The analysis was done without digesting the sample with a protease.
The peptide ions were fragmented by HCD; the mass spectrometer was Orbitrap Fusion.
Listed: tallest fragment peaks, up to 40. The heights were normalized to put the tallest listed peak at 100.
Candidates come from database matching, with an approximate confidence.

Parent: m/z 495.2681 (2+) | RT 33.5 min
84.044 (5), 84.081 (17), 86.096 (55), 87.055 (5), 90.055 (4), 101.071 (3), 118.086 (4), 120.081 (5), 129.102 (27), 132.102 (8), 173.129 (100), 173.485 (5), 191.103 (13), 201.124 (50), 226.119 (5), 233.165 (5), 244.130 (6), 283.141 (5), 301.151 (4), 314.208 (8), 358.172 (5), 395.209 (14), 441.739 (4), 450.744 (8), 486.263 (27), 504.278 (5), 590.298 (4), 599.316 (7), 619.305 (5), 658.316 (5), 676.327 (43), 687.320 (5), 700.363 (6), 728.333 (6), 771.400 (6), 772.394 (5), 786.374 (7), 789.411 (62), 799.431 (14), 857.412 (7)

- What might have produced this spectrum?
  SLLGDKGQTA 0.99

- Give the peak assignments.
  173.129 is a2, 789.411 is y8, 86.096 is Imm-L/I, 201.124 is b2, 676.327 is y7, 84.081 is Imm-K-NH3, 799.431 is b8, 395.209 is y8++, 191.103 is y2, 314.208 is b3, 450.744 is b9++, 771.400 is y8-H2O, 244.130 is y5-NH3++, 84.044 is Imm-Q-NH3, 619.305 is y6, 504.278 is y5, 658.316 is y7-H2O, 358.172 is y4-H2O, 90.055 is y1, 301.151 is y3-H2O, 441.739 is b9-H2O++, 101.071 is Imm-Q

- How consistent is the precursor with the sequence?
  With a calculated m/z of 495.2667, the error comes to +2.7 ppm.

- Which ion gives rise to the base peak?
  Peak at m/z 173.129, assigned a2: the first 2 residues (SL), charge 1+, minus CO.

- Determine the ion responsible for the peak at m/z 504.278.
  The peak at m/z 504.278 belongs to y5, i.e. the last 5 residues (KGQTA), charge 1+.